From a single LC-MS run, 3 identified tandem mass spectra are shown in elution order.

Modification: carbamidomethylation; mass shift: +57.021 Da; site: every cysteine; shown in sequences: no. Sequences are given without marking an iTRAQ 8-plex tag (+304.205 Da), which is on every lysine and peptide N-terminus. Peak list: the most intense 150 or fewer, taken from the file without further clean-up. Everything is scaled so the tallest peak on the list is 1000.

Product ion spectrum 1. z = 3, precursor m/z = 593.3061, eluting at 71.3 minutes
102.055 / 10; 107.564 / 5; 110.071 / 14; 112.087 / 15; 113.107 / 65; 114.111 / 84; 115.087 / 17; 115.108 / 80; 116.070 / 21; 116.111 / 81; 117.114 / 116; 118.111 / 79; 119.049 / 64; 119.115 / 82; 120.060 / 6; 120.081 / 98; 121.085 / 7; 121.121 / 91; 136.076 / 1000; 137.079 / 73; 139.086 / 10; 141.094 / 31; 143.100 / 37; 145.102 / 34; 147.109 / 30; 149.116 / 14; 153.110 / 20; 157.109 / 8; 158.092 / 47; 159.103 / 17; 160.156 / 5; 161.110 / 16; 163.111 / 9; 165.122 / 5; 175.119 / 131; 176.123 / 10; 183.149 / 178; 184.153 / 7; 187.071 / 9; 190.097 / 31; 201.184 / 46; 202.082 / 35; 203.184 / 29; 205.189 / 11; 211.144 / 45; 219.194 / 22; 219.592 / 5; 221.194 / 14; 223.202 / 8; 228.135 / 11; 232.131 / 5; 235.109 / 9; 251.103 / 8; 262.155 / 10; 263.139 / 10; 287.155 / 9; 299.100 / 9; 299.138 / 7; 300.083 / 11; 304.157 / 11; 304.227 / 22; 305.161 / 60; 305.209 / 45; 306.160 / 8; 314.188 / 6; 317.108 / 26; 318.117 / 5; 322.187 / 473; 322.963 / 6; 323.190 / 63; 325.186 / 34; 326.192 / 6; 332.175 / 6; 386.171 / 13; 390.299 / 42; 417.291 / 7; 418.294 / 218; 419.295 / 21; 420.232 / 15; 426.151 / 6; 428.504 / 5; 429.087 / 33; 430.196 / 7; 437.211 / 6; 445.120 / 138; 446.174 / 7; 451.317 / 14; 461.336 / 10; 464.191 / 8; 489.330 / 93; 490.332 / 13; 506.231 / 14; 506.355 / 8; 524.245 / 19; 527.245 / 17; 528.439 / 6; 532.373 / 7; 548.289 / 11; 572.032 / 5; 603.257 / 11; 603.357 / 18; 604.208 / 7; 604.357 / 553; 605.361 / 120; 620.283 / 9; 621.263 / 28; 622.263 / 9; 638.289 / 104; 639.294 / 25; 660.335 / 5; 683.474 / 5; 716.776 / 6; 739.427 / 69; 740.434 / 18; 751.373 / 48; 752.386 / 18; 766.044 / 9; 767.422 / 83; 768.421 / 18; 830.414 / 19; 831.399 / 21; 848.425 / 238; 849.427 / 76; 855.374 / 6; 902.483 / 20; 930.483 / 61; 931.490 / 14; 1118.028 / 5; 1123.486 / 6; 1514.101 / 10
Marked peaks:
112.087 immonium R-NH3
113.107 tag reporter
114.111 tag reporter
115.108 tag reporter
116.111 tag reporter
117.114 tag reporter
118.111 tag reporter
119.115 tag reporter
121.121 tag reporter
136.076 immonium Y
137.079 immonium Y M+1
157.109 y1-H2O
158.092 y1-NH3
175.119 y1
176.123 y1 M+1
183.149 int PI-CO
184.153 int PI-CO M+1
187.071 int AD
202.082 int NS
211.144 int PI
228.135 int IN
299.100 int NSD-H2O
305.161 y2-NH3
305.209 intact tag
306.160 y2-NH3 M+1
317.108 int NSD
318.117 int NSD M+1
322.187 y2
323.190 y2 M+1
325.186 int PIN
326.192 int PIN M+1
390.299 a1
418.294 b1
419.295 b1 M+1
430.196 int INSD
437.211 y3
461.336 a2
489.330 b2
490.332 b2 M+1
506.231 y4-H2O
524.245 y4
527.245 int PINSD
604.357 b3
605.361 b3 M+1
620.283 y5-H2O
621.263 y5-NH3
622.263 y5-NH3 M+1
638.289 y5
639.294 y5 M+1
739.427 a4
740.434 a4 M+1
751.373 y6
752.386 y6 M+1
767.422 b4
768.421 b4 M+1
830.414 y7-H2O
831.399 y7-NH3
848.425 y7
849.427 y7 M+1
902.483 a5
930.483 b5
931.490 b5 M+1
Putative IDs:
* LADYYPINSDFR	very high, 99%
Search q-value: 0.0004
Order not fixed by the main ion series: none

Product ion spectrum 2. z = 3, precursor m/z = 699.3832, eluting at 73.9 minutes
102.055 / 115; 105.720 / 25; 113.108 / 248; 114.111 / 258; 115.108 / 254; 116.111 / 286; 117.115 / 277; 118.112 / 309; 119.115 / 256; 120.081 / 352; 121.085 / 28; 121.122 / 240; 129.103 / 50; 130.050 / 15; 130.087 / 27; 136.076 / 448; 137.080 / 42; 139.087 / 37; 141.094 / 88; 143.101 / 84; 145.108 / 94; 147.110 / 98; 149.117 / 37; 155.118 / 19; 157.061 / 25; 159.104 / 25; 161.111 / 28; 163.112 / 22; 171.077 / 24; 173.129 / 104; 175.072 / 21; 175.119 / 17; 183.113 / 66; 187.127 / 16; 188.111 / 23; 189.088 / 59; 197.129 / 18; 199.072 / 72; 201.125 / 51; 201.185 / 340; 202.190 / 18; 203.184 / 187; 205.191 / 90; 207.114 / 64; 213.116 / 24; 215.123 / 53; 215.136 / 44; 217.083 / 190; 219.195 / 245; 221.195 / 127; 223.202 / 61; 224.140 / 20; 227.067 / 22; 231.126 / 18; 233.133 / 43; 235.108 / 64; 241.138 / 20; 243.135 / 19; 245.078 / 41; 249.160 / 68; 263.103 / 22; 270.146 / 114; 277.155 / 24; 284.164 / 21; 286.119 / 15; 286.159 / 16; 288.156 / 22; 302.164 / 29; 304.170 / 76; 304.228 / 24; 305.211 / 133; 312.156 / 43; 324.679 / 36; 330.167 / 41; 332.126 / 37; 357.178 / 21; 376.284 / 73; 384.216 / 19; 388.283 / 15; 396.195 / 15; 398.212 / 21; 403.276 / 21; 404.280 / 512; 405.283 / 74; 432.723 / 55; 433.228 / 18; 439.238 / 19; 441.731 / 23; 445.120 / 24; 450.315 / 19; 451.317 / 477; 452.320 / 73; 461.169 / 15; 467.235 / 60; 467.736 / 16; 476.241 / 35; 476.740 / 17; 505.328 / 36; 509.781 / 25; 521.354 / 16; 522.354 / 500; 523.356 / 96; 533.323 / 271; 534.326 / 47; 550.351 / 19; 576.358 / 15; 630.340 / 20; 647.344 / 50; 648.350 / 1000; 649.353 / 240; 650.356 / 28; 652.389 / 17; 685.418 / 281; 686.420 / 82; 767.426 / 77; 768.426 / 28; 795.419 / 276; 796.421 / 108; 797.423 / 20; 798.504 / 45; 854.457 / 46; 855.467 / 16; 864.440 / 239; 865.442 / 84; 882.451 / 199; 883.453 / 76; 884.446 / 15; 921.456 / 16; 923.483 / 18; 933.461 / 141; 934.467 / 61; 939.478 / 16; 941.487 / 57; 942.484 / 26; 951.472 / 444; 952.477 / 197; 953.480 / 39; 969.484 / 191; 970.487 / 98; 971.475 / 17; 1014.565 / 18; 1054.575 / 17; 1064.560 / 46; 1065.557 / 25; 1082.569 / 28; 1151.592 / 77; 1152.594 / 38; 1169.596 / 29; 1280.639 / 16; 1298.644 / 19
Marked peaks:
102.055 immonium E
113.108 tag reporter
114.111 tag reporter
115.108 tag reporter
116.111 tag reporter
117.115 tag reporter
118.112 tag reporter
119.115 tag reporter
121.122 tag reporter
136.076 immonium Y
137.080 immonium Y M+1
157.061 int SS-H2O
173.129 int SI-CO
175.072 int SS
183.113 int SI-H2O
189.088 int SE-CO
199.072 int SE-H2O
201.125 int SI
207.114 int FS-CO
215.136 int EL-CO
217.083 int SE
227.067 int ED-H2O
235.108 int FS
243.135 int EL
245.078 int ED
249.160 int LY-CO
263.103 int DF
270.146 int SSI-H2O
277.155 int LY
288.156 int SSI
305.211 intact tag
312.156 int ISE-H2O
330.167 int ISE
376.284 a1
404.280 b1
405.283 b1 M+1
451.317 y1
452.320 y1 M+1
505.328 a2
522.354 y2
523.356 y2 M+1
533.323 b2
534.326 b2 M+1
630.340 b3-H2O
648.350 b3
649.353 b3 M+1
650.356 b3 M+2
685.418 y3
686.420 y3 M+1
767.426 a4
768.426 a4 M+1
795.419 b4
796.421 b4 M+1
797.423 b4 M+2
798.504 y4
854.457 a5
855.467 a5 M+1
864.440 b5-H2O
865.442 b5-H2O M+1
882.451 b5
883.453 b5 M+1
884.446 b5 M+2
941.487 a6
942.484 a6 M+1
951.472 b6-H2O
952.477 b6-H2O M+1
953.480 b6-H2O M+2
969.484 b6
970.487 b6 M+1
971.475 b6 M+2
1014.565 y6
1054.575 a7
1064.560 b7-H2O
1065.557 b7-H2O M+1
1082.569 b7
1151.592 b8-H2O
1152.594 b8-H2O M+1
1169.596 b8
1280.639 b9-H2O
1298.644 b9
Putative IDs:
* VEDFSSISELYAK	very high, 99%
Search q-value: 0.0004
Order not fixed by the main ion series: none

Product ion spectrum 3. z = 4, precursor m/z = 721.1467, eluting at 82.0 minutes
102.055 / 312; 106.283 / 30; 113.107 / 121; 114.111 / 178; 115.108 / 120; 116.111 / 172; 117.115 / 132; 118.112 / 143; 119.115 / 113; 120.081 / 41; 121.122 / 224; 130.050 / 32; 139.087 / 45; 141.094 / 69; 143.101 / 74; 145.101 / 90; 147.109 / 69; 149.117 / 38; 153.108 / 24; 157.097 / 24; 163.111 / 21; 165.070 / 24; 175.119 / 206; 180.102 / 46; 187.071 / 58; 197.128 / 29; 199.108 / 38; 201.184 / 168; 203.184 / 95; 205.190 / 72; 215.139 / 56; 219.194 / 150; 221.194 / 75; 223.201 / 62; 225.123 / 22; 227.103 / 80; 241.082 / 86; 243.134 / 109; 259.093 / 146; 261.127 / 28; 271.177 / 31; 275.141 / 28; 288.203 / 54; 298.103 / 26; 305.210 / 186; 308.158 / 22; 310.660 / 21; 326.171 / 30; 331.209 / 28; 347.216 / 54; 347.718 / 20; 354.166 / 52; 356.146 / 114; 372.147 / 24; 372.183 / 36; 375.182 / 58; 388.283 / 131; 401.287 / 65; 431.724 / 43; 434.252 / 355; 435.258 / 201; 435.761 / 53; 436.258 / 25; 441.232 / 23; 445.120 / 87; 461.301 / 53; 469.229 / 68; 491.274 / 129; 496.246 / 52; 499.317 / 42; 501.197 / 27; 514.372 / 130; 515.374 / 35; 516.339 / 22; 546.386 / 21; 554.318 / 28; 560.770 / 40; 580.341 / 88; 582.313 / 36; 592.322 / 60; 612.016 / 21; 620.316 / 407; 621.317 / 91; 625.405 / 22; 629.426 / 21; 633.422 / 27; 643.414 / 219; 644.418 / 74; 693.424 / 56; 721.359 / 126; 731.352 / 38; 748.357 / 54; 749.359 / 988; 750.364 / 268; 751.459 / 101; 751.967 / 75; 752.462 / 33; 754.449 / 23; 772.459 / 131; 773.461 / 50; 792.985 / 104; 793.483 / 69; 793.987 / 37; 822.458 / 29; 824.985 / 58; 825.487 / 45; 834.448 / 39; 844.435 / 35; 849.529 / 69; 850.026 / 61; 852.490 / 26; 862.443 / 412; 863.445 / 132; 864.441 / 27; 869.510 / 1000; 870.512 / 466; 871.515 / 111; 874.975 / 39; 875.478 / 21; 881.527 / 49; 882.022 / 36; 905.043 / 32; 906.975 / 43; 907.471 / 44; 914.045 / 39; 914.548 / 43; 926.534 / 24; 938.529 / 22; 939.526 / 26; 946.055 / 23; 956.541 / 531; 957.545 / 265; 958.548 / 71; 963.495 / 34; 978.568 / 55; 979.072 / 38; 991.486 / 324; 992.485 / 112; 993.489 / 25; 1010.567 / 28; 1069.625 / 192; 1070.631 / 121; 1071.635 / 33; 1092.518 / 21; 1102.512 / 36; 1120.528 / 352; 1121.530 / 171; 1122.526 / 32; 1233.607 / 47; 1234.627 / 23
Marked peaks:
102.055 immonium E
113.107 tag reporter
114.111 tag reporter
115.108 tag reporter
116.111 tag reporter
117.115 tag reporter
118.112 tag reporter
119.115 tag reporter
121.122 tag reporter
175.119 y1
187.071 int GE
199.108 int PE-CO
215.139 int EL-CO
225.123 int EL-H2O
227.103 int PE
241.082 int EE-H2O
243.134 int EL
259.093 int EE
261.127 int LM[+15.9949]
271.177 y2-NH3
288.203 y2
305.210 intact tag
356.146 int PEE
401.287 y3
434.252 b1
435.258 b1 M+1
436.258 b1 M+2
469.229 int PEEL
491.274 b2
514.372 y4
515.374 y4 M+1
546.386 int KL
580.341 int M[+15.9949]K
582.313 int PEELL
592.322 a3
620.316 b3
621.317 b3 M+1
625.405 y5-H2O
633.422 int KLS
643.414 y5
644.418 y5 M+1
693.424 int LM[+15.9949]K
721.359 a4
731.352 b4-H2O
749.359 b4
750.364 b4 M+1
751.459 y10^2
751.967 y10^2 M+1
752.462 y10^2 M+2
754.449 y6-H2O
772.459 y6
773.461 y6 M+1
792.985 y11-CH4SO^2
793.483 y11-CH4SO^2 M+1
793.987 y11-CH4SO^2 M+2
822.458 int ELM[+15.9949]K
824.985 y11^2
825.487 y11^2 M+1
834.448 a5
844.435 b5-H2O
849.529 y12-CH4SO^2
850.026 y12-CH4SO^2 M+1
852.490 y7-NH3
862.443 b5
863.445 b5 M+1
864.441 b5 M+2
869.510 y7
870.512 y7 M+1
871.515 y7 M+2
881.527 y12^2
882.022 y12^2 M+1
906.975 b10^2
907.471 b10^2 M+1
914.045 y13-CH4SO^2
914.548 y13-CH4SO^2 M+1
938.529 y8-H2O
939.526 y8-NH3
946.055 y13^2
956.541 y8
957.545 y8 M+1
958.548 y8 M+2
963.495 a6
978.568 y14-CH4SO^2
979.072 y14-CH4SO^2 M+1
991.486 b6
992.485 b6 M+1
993.489 b6 M+2
1010.567 y14^2
1069.625 y9
1070.631 y9 M+1
1071.635 y9 M+2
1102.512 b7-H2O
1120.528 b7
1121.530 b7 M+1
1122.526 b7 M+2
1233.607 b8
1234.627 b8 M+1
Putative IDs:
* EGEELEELM[+15.9949]KLSPEELLLR	very high, 99%
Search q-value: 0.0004
Order not fixed by the main ion series: none

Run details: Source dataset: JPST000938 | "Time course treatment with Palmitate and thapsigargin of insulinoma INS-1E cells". Taxon: Rattus rattus. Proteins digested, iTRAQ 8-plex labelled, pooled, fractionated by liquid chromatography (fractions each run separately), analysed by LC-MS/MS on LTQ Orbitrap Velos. Conditions of this sample: material: INS-1E insulinoma cells; strain: INS-1E. Peptides were generated by digestion with trypsin. Acquisition details: instrument LTQ Orbitrap Velos, fragmentation HCD.